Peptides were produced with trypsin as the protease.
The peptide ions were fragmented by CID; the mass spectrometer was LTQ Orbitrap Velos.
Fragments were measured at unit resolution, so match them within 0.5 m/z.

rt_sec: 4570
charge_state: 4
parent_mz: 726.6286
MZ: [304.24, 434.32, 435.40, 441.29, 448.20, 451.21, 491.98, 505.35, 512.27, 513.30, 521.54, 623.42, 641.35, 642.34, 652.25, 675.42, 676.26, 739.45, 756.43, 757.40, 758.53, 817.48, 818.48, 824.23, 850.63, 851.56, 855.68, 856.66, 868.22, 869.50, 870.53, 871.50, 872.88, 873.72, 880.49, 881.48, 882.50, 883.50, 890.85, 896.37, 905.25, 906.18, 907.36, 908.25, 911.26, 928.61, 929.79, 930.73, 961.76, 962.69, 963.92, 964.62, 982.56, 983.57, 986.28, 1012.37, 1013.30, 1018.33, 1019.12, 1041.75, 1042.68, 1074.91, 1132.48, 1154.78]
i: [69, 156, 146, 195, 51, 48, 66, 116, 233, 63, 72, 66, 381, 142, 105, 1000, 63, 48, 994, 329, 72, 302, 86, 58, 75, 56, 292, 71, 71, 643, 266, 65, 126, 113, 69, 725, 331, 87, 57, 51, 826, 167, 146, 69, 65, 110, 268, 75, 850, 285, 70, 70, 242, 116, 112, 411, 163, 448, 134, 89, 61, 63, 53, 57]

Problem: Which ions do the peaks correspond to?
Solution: {"675.42": "y17^3", "756.43": "y6", "961.76": "b14^2", "905.25": "b13^2", "881.48": "b5", "869.50": "y7", "1018.33": "b15^2", "1012.37": "y17^2", "641.35": "y5", "882.50": "b5+i", "757.40": "y6+i", "855.68": "b12^2", "870.53": "y7+i", "982.56": "y8", "512.27": "y4", "441.29": "y3", "434.32": "b1", "642.34": "y5+i", "983.57": "y8+i", "505.35": "b2", "652.25": "b3", "850.63": "y14^2", "964.62": "y8-18", "304.24": "y2", "491.98": "y8^2", "623.42": "y5-18", "513.30": "y4+i", "739.45": "y6-17"}

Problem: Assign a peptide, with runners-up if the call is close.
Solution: (+304.21)-EAM(+15.99)NDPLLERYGVIILDEAHER (confidence 0.99)

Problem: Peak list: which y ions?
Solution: y2, y3, y4, y5, y6, y7, y8, y14 and y17.

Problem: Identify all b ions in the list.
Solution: b1, b2, b3, b5, b12, b13, b14 and b15.

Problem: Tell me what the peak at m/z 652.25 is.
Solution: m/z 652.25 represents b3, namely the first 3 residues (EAM), charge 1+.

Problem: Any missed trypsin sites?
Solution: The enzyme failed to cut after R10, giving a count of 1.